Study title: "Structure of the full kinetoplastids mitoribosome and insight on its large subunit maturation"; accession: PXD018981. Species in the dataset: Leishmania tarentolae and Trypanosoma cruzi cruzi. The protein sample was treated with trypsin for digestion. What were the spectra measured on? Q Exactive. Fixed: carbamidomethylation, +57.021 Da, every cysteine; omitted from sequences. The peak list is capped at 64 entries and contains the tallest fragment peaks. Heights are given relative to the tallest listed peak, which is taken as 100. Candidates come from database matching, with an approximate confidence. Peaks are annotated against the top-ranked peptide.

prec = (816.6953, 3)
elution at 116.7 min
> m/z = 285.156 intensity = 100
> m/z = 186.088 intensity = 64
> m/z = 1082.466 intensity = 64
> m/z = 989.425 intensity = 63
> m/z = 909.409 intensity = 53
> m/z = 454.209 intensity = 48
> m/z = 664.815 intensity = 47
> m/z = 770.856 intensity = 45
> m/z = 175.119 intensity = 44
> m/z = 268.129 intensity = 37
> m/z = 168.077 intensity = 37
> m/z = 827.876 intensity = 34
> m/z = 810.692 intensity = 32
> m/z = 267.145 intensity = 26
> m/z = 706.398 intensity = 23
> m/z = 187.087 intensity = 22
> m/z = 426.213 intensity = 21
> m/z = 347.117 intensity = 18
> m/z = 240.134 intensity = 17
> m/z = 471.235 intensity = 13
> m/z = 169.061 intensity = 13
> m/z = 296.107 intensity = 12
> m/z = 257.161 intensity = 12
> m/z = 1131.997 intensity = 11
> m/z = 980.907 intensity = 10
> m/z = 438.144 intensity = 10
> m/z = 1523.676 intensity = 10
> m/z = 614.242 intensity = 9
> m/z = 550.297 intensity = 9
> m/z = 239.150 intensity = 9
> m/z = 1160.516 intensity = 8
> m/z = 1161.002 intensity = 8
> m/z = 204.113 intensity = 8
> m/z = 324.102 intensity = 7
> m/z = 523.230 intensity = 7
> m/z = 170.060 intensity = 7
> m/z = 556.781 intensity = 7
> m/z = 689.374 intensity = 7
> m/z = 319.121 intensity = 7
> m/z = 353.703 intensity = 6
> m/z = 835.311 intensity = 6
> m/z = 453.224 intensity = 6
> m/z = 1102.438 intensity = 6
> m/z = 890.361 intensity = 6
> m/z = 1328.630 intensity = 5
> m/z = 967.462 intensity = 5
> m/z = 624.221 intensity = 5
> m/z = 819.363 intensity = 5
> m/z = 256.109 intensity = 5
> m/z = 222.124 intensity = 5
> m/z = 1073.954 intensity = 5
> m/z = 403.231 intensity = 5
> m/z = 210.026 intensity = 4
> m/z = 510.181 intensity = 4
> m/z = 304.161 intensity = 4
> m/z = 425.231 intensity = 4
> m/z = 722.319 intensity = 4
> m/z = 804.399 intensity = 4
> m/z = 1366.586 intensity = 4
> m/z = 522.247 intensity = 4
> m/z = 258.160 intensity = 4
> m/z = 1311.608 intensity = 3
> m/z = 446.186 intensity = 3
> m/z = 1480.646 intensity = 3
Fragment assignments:
- b2-H2O, 168.08
- b2-NH3, 169.06
- y1, 175.12
- b2, 186.09
- a3, 257.16
- b3-H2O, 267.15
- b3-NH3, 268.13
- b3, 285.16
- CY-CO internal, 296.11
- y2, 304.16
- WC-CO internal, 319.12
- CY internal, 324.10
- WC internal, 347.12
- y5^2, 353.70
- y3, 403.23
- CYN internal, 438.14
- VWC internal, 446.19
- b4-H2O, 453.22
- b4-NH3, 454.21
- b4, 471.24
- WCY internal, 510.18
- y4, 550.30
- y8^2, 556.78
- b5-NH3, 614.24
- WCYN internal, 624.22
- y10^2, 664.82
- y5-NH3, 689.37
- y5, 706.40
- y12^2, 770.86
- y6-NH3, 804.40
- parent-H2O^3, 810.69
- y13-NH3^2, 819.36
- y13^2, 827.88
- b7-H2O, 890.36
- y14^2, 909.41
- y7-NH3, 967.46
- y15-NH3^2, 980.91
- y15^2, 989.43
- y16-NH3^2, 1073.95
- y16^2, 1082.47
- b9-H2O, 1102.44
- y17^2, 1132.00
- y18^2, 1160.52
- y10-NH3, 1311.61
- y10, 1328.63
- y12-NH3, 1523.68
Peptide: QGVWCYNPDSEQYDRFVER
How sure: 99%
Chemical formula: C107H150N30O35S | Explained intensity: 87% | Bonds covered: 14 of 18 | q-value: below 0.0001 | From protein: Uncharacterized protein (LtaPh_3028000, A0A640KTM2) | Residues: 65-83 | Measured neutral mass: 2447.064 Da